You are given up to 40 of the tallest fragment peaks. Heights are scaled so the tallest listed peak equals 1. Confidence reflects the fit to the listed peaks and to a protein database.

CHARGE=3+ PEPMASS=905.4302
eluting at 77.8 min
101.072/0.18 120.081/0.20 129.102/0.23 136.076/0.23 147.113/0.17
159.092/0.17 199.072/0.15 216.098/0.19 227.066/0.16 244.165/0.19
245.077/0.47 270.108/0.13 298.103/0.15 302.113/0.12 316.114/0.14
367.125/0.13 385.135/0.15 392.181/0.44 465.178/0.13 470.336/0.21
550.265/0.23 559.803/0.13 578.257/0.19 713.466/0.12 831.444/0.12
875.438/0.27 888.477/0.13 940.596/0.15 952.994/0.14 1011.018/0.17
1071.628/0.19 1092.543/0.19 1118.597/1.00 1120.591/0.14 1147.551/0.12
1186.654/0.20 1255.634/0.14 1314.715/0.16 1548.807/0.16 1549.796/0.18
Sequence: EDASQYDENLSFQDMNLSRPLLK with an M+1 precursor
Confidence: good, 85%
PTMs: none | Elemental formula: C116H181N31O42S | Explained intensity: 49% | Bonds covered: 13 of 22 | Protein match: Probable ATP-dependent RNA helicase DDX27 (DDX27, Q96GQ7) | Location: 178-200
Labelled peaks:
245.077  b2
129.102  y1-H2O
136.076  imm Y
470.336  y4
1186.654  y10
120.081  imm F
1071.628  y9
216.098  int(SQ)
101.072  imm Q
147.113  y1
1548.807  y13
227.066  b2-H2O
1314.715  y11
940.596  y8
298.103  b3-H2O
385.135  b4-H2O
316.114  b3
952.994  y16++
888.477  y15++
713.466  y6
1147.551  y19-NH3++
831.444  y14++

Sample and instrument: Biological source: Homo sapiens. Experimental condition: material: kidney tissue; method: LC-MS/MS, Q Exactive HF. For these spectra the fragmentation method was HCD.